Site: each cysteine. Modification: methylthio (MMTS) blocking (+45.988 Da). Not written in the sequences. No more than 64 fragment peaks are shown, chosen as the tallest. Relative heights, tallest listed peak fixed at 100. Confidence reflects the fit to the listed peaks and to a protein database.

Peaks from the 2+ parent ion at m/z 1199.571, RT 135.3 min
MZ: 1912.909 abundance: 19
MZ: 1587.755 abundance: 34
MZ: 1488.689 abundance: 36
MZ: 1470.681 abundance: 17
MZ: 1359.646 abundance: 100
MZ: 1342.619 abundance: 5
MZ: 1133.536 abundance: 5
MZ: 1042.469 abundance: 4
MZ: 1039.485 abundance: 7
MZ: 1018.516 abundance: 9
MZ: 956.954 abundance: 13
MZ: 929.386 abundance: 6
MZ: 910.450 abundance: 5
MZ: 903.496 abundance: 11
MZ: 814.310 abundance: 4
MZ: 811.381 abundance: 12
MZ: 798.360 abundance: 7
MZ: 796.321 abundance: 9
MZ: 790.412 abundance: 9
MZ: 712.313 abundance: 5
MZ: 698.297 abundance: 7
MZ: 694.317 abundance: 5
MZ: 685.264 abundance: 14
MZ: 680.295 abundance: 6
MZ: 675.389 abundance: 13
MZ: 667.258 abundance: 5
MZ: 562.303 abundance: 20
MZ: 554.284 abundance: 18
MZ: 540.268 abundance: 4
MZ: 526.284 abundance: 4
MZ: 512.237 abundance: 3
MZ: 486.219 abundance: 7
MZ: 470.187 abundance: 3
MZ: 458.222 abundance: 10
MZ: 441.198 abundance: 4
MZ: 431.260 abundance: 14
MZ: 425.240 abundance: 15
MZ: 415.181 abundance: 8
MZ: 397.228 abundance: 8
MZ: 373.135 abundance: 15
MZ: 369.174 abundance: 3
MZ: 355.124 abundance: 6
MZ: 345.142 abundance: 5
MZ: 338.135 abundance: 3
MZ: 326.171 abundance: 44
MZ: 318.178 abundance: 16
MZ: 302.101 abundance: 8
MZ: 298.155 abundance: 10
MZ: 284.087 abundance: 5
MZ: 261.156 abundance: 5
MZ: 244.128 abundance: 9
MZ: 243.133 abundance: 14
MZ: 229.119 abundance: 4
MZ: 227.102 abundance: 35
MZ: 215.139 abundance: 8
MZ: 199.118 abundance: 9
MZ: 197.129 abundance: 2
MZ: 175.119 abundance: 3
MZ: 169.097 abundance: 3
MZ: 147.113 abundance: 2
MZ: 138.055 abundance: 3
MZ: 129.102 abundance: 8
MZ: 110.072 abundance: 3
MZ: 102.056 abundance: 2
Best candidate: IEGDAPEVVEPEDDLDIMLGNK
Estimated confidence: 99%
Chemical formula: C102H164N24O40S; Matched intensity: 80%; Bonds covered: 17 of 21; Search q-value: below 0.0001; Precursor neutral mass: 2397.127 Da; Order not fixed by the main ion series: I1-E2, G3-D4, P6-E7, P11-E12
Peaks accounted for: imm(E) at 102.056; y1-H2O at 129.102; y1 at 147.113; int AP at 169.097; a2 at 215.139; int PE at 227.102; int EV at 229.119; b2 at 243.133; y2-NH3 at 244.128; y2 at 261.156; y3 at 318.178; int PEV at 326.171; int EGDA at 373.135; b4 at 415.181; int PEVV at 425.240; y4 at 431.260; a5 at 458.222; b5 at 486.219; int PEVVE at 554.284; y5 at 562.303; y6 at 675.389; int PEDDLD at 685.264; b7 at 712.313; y7 at 790.412; b8 at 811.381; y8 at 903.496; b9 at 910.450; y17++ at 956.954; y9 at 1018.516; b10 at 1039.485; y10 at 1133.536; y12-NH3 at 1342.619; y12 at 1359.646; y13-H2O at 1470.681; y13 at 1488.689; y14 at 1587.755; y17 at 1912.909

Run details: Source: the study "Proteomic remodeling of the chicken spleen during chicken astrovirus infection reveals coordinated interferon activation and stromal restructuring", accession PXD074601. In terms of species, the sample is from Gallus gallus. Recorded for this sample: strain: specific-pathogen-free White Leghorn; material: spleen; time: 4 days post-infection. The peptides come from proteins digested with trypsin. Run on Q Exactive.